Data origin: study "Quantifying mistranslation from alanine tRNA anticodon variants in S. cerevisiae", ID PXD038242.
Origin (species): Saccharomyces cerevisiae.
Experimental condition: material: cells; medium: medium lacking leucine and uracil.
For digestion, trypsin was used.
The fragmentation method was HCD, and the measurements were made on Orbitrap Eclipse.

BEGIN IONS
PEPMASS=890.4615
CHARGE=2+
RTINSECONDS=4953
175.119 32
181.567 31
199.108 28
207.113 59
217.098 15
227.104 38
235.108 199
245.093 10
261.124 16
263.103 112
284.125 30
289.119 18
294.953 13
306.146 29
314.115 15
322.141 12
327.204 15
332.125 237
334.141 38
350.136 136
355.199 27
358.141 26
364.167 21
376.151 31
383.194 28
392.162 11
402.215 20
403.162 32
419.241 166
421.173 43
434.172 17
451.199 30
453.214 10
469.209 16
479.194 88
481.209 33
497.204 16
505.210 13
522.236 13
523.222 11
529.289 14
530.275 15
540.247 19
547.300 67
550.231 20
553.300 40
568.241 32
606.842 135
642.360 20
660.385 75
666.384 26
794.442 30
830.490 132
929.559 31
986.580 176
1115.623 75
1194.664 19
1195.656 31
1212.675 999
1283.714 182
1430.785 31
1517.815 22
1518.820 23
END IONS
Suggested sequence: DFSFAPEGVK(ac)LQPFR (secure, 99%)
Elemental formula: C84H122N20O23
Calculated monoisotopic mass: 1778.8992 Da
Order taken from the database: D1-F2, P13-F14
What each peak is: 1212.675 = y10, 332.125 = b3-H2O, 235.108 = a2, 1283.714 = y11, 986.580 = y8, 419.241 = y3, 350.136 = b3, 606.842 = y10 2+, 830.490 = y6, 263.103 = b2, 479.194 = b4-H2O, 1115.623 = y9, 660.385 = y5, 547.300 = y4, 553.300 = internal PEGVK(ac), 227.104 = internal PE, 568.241 = b5, 175.119 = y1, 929.559 = y7, 1430.785 = y12, 1195.656 = y10-NH3, 284.125 = internal PEG, 306.146 = internal SFA, 199.108 = internal PE-CO, 383.194 = internal PEGV, 666.384 = internal PEGVK(ac)L, 1518.820 = y13 13C, 1517.815 = y13, 642.360 = y11 2+, 402.215 = y3-NH3, 550.231 = b5-H2O, 540.247 = a5, 1194.664 = y10-H2O, 469.209 = a4, 497.204 = b4, 530.275 = y4-NH3, 327.204 = internal GVK(ac), 529.289 = y4-H2O, 322.141 = a3, 453.214 = internal FSFA, 245.093 = b2-H2O